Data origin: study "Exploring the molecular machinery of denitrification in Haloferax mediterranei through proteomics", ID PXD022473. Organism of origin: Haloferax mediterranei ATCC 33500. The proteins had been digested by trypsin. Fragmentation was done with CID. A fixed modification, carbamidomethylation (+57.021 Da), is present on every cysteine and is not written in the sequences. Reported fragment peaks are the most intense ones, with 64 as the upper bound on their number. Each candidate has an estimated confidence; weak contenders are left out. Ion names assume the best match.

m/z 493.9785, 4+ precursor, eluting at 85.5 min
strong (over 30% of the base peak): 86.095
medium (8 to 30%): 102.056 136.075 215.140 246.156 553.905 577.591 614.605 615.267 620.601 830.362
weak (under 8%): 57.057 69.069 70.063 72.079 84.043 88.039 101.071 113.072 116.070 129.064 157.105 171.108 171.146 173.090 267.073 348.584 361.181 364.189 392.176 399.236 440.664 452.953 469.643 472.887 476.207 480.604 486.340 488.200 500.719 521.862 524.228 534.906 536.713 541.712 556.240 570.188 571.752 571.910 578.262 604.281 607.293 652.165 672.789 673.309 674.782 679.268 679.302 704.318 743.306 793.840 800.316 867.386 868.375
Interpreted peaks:
72.079 imm(V)
86.095 imm(L/I)
88.039 imm(D)
102.056 imm(E)
136.075 imm(Y)
215.140 a2
246.156 y2
361.181 y3
476.207 y4
673.309 y11++
704.318 y6
830.362 y15++
867.386 y7
Proposed peptides:
1) IEAGADADLVLYDLDDAR, carrying a calcium ion in place of two protons (+37.947 Da) at an undetermined site: 40%
Neutral mass: 1971.885 Da